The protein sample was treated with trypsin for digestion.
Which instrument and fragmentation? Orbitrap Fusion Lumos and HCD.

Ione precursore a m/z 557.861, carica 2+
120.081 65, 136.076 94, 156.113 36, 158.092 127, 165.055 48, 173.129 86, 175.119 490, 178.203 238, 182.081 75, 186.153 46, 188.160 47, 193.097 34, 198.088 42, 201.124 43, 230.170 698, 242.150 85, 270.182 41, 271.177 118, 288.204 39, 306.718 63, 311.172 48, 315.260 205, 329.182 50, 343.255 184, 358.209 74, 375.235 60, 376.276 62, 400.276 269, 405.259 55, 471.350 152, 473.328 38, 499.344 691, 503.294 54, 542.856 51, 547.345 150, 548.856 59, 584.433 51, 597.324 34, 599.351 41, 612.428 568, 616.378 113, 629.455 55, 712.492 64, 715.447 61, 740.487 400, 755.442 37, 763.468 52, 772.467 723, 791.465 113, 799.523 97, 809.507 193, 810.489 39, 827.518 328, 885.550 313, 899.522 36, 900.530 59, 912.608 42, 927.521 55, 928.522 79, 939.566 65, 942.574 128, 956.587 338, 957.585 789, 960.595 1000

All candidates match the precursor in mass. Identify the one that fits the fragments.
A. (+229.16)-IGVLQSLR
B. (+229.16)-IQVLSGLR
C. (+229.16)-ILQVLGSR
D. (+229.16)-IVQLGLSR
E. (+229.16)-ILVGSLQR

A, sequence (+229.16)-IGVLQSLR. Count of matched b and y ions: 13 for A, 5 for B, 3 for C, 5 for D and 5 for E.

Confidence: 0.99
Peak labels: 158.092 [y1-NH3], 173.129 [SL-CO internal], 175.119 [y1], 201.124 [SL internal], 230.170 [tag ion], 242.150 [LQ internal], 270.182 [GVL internal], 271.177 [y2-NH3], 288.204 [y2], 311.172 [LQS-H2O internal], 315.260 [a1], 329.182 [LQS internal], 343.255 [b1], 358.209 [y3-NH3], 375.235 [y3], 400.276 [b2], 471.350 [a3], 499.344 [b3], 503.294 [y4], 548.856 [parent-H2O(2+)], 584.433 [a4], 599.351 [y5-NH3], 612.428 [b4], 616.378 [y5], 712.492 [a5], 715.447 [y6], 740.487 [b5], 755.442 [y7-NH3], 772.467 [y7], 799.523 [a6], 809.507 [b6-H2O], 810.489 [b6-NH3], 827.518 [b6]